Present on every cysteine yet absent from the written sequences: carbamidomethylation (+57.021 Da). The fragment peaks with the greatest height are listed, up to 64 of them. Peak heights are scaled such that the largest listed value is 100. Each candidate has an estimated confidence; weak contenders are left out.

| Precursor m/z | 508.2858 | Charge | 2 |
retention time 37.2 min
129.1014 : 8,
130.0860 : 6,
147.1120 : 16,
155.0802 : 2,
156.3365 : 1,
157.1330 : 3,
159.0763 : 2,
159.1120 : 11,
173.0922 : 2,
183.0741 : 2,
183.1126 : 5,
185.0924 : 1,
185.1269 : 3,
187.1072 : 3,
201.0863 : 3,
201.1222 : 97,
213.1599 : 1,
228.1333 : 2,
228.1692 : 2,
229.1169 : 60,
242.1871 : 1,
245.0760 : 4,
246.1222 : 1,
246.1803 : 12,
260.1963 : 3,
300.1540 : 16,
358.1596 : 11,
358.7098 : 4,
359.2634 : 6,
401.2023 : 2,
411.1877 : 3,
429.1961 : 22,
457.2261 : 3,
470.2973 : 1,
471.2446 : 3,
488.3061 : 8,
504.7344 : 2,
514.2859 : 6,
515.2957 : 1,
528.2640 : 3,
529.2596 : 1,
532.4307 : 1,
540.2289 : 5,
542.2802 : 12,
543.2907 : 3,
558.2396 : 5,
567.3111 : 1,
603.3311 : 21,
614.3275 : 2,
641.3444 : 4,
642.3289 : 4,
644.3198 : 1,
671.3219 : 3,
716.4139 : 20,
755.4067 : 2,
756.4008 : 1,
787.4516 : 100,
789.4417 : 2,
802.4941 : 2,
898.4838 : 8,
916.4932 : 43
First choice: VEALDEIVK
Probability: 0.99
Matched intensity: 83%
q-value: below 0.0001
Observed mass: 1014.557 Da
Order not fixed by the main ion series: none
Fragment annotation:
147.1120 y1
246.1803 y2
359.2634 y3
488.3061 y4
603.3311 y5
716.4139 y6
358.7098 y6++
787.4516 y7
916.4932 y8
229.1169 b2
300.1540 b3
528.2640 b5
129.1014 y1-H2O
130.0860 y1-NH3
228.1692 y2-H2O
470.2973 y4-H2O
898.4838 y8-H2O
201.1222 a2
157.1330 int AL-CO
173.0922 int EA-CO
183.0741 int EA-H2O
185.1269 int AL
201.0863 int EA
213.1599 int IV
245.0760 int DE
358.1596 int LDE
429.1961 int EALD
457.2261 int DEIV
471.2446 int LDEI

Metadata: The sample was prepared from Caenorhabditis elegans. The digestion used trypsin. Mass spectrometer: Orbitrap Exploris 480. Fragmentation method: HCD.